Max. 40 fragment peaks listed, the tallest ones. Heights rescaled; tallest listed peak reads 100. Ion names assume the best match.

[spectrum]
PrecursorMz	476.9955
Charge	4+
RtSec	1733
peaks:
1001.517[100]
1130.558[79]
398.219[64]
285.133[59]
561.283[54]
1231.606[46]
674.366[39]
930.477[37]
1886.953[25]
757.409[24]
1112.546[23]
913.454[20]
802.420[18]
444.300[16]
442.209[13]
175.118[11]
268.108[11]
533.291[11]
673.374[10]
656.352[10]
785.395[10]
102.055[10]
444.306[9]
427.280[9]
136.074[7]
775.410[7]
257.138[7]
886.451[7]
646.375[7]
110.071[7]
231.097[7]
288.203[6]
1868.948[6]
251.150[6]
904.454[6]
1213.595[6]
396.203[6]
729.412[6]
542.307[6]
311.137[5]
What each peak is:
  102.055 imm. E
  110.071 imm. H
  136.074 imm. Y
  175.118 y1
  231.097 internal-TE
  251.150 internal-HL
  257.138 a2
  285.133 b2
  398.219 b3
  427.280 y3-NH3
  444.306 y3
  533.291 a4
  542.307 y4-NH3
  561.283 b4
  646.375 a5
  656.352 b5-H2O
  673.374 y5
  674.366 b5
  757.409 b6-H2O
  775.410 b6
  785.395 y6-NH3
  802.420 y6
  886.451 b7-H2O
  904.454 b7
  913.454 y7-NH3
  930.477 y7
  1001.517 y8
  1112.546 y9-H2O
  1130.558 y9
  1213.595 y10-H2O
  1231.606 y10
Rank 1: FHLYLTEAQENDLRR, 98%
PTMs: none
Molecular formula: C84H129N25O26
Precursor error: -0.6 ppm
Intensity explained: 88%
Backbone bonds with an ion: 11 of 14
Protein: Fructose-bisphosphate aldolase (MS3_00007394, A0A095AKM1)
Protein's organism: Schistosoma haematobium
Order not shown by the fragments: F1-H2, N11-D12, L13-R14

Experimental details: The origin of the sample is Schistosoma haematobium. Conditions of this sample: strain: Egyptian strain. Digested with trypsin. Instrument | TripleTOF 5600.